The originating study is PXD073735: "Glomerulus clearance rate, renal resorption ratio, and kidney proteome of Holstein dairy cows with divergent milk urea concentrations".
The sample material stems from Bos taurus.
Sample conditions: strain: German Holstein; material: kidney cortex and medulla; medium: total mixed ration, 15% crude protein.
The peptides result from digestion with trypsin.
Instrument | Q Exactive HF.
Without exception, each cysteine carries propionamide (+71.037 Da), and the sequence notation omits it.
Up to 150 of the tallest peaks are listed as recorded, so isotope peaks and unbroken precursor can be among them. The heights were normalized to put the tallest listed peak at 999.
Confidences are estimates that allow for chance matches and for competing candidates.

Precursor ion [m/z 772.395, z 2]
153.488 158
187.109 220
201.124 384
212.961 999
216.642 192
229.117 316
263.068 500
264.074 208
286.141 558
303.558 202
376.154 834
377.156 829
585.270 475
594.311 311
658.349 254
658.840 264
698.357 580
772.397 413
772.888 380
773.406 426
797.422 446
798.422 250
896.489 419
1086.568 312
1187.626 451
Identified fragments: 201.124: a2, 229.117: b2, 286.141: b3, 585.270: y5, 594.311: y10^2+, 658.349: y12^2+, 698.357: y6, 772.397: prec^2+, 797.422: y7, 798.422: y7 M+1, 896.489: y8, 1086.568: y9, 1187.626: y10
Ranked matches:
- DLGATW[Trp->Kynurenin]VVLGHSER 90%
Formula: C67H106N20O22
Calculated monoisotopic mass: 1542.7791 Da
Cleavages seen: 8 of 13
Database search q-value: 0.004
Protein match: Triosephosphate isomerase (TPI1, Q5E956)
Position in protein: 86-99
Organism: Bos taurus